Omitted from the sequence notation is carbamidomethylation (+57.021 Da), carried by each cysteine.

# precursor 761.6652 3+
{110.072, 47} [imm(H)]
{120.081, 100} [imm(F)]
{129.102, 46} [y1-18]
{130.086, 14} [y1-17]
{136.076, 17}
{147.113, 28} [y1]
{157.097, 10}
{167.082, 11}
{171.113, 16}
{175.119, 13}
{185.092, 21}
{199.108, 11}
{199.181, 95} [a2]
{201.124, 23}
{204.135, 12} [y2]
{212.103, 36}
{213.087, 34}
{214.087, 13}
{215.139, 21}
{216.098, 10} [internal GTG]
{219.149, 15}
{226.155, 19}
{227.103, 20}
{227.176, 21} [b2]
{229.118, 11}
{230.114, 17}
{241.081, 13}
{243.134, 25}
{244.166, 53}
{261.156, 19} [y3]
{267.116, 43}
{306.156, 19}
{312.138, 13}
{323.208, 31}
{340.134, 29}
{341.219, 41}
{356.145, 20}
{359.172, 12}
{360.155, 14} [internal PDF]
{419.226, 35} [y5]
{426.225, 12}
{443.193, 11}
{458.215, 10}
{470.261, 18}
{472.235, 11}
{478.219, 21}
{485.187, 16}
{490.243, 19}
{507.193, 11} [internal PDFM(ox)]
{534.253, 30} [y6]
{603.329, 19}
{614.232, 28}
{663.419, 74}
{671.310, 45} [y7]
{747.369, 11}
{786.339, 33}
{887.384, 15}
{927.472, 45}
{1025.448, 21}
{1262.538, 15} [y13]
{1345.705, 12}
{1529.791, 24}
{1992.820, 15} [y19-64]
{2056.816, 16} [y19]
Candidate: IIPDFM(ox)CQGGDFTNHN(deam)GTGGK
Assignment confidence: 90%
Other possibilities: none in contention
PTMs: oxidation on M6 and deamidation on N16
Calculated monoisotopic mass: 2281.9732 Da
Precursor error: +0.2 ppm
Bonds covered: 8 of 20
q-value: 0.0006
Order not fixed by the main ion series: P3-Q8, G9-N14, G17-T18

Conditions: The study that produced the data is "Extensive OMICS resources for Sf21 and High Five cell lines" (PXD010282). The study covers Spodoptera frugiperda and Trichoplusia ni. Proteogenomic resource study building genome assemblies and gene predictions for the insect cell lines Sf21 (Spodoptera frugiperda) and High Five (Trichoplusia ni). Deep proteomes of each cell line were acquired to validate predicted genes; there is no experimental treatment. Protease used: trypsin. Multiply charged fragments may be listed at their singly charged m/z, since the data were charge-deconvoluted.